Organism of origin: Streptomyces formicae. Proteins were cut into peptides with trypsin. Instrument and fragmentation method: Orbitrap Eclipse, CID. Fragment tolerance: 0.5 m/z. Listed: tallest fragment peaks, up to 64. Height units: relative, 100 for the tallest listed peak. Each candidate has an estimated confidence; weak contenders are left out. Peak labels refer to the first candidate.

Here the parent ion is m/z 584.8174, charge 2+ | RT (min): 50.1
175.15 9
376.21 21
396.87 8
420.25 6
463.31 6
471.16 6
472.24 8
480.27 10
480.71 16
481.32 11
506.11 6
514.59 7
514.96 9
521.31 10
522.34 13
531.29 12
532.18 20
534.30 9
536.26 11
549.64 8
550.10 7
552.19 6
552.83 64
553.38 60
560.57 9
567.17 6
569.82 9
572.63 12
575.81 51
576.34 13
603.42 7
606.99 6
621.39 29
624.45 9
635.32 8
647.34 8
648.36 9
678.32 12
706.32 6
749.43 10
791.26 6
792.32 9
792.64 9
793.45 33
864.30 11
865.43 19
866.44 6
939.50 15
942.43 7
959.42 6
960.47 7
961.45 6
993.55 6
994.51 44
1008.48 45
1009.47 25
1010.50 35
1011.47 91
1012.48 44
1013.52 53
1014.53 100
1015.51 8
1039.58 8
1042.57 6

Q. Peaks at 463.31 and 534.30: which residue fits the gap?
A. The residue matching the gap of 70.99 is alanine (A), residue mass 71.04.

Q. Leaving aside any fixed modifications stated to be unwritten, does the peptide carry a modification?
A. Yes, specifically a TMTpro tag on the N-terminus.

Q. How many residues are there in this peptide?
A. 8 residues.

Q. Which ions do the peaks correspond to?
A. y1 = 175.15; y5 = 635.32; y6 = 706.32; y7 = 793.45; b1 = 376.21; b2 = 463.31; b3 = 534.30; b4 = 621.39; b6 = 865.43; b7 = 994.51; y4-NH3 = 531.29; b4-H2O = 603.42; parent-H2O^2 = 575.81; b6+i = 866.44

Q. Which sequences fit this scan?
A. (+304.21)-ASASPFER
Match confidence: confident, 99%